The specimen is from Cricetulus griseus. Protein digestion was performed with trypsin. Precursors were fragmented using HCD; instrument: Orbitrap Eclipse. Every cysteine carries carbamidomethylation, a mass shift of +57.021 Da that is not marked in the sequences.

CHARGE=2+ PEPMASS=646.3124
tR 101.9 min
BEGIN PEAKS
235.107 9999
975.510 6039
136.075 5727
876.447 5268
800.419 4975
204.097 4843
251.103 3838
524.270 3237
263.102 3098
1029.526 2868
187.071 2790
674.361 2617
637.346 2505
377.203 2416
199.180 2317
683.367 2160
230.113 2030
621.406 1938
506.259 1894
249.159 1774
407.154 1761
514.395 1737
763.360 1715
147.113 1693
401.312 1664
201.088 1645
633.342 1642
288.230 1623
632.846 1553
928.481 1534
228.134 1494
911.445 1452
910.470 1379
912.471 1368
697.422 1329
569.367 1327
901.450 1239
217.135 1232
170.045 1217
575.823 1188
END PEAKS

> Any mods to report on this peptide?
No reportable modification.

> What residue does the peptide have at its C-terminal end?
Lysine, written K.

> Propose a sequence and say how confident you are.
DFTQYIFTEK
Confidence in the match: 0.99

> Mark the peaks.
136.075 [Y immonium], 147.113 [y1], 230.113 [TQ internal], 235.107 [a2], 263.102 [b2], 377.203 [y3], 506.259 [y4-H2O], 524.270 [y4], 800.419 [y6], 910.470 [y7-H2O], 911.445 [y7-NH3], 928.481 [y7], 1029.526 [y8]

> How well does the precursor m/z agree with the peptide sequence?
The theoretical m/z is 646.3139, which gives an error of -2.3 ppm.